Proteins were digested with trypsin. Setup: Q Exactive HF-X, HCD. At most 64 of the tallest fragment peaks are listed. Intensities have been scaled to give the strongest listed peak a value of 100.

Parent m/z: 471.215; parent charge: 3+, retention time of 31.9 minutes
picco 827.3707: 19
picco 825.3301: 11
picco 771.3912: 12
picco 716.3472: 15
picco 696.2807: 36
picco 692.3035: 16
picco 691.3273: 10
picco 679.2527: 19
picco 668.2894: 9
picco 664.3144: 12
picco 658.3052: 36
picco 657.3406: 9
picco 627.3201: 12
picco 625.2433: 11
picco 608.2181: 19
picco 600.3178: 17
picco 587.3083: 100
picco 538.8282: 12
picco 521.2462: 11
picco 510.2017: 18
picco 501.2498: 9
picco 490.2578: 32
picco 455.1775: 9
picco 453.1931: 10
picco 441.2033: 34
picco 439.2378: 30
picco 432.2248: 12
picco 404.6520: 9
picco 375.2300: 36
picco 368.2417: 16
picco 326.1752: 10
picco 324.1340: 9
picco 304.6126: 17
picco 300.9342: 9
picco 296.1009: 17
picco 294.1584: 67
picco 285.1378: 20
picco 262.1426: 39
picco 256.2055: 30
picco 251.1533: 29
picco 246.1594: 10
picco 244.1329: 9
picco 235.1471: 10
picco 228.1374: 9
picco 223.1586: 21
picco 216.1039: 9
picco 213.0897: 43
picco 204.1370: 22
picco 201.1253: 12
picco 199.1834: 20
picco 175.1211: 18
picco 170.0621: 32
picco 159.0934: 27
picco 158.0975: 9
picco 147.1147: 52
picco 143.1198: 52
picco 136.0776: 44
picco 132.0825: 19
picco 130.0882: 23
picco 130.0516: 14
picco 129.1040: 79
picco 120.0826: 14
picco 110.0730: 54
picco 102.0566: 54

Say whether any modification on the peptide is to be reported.
No, nothing to report.

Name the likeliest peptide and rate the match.
WEHGDAEPDIDK
Conf.: 99%

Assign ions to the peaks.
102.0566 = immonium E, 110.0730 = immonium H, 129.1040 = y1-H2O, 130.0882 = y1-NH3, 147.1147 = y1, 159.0934 = immonium W, 244.1329 = y2-H2O, 262.1426 = y2, 294.1584 = y5++, 324.1340 = EHG internal, 326.1752 = PDI internal, 375.2300 = y3, 441.2033 = PDID internal, 453.1931 = b3, 490.2578 = y4, 510.2017 = b9-H2O++, 587.3083 = y5, 625.2433 = b5, 668.2894 = a6, 696.2807 = b6, 716.3472 = y6, 825.3301 = b7

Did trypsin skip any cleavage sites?
Missed cleavages: none.

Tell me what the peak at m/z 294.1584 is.
The peak at m/z 294.1584 is assigned to y5++, which represents the last 5 residues (PDIDK), charge 2+.

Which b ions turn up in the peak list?
b3, b5, b6 and b7.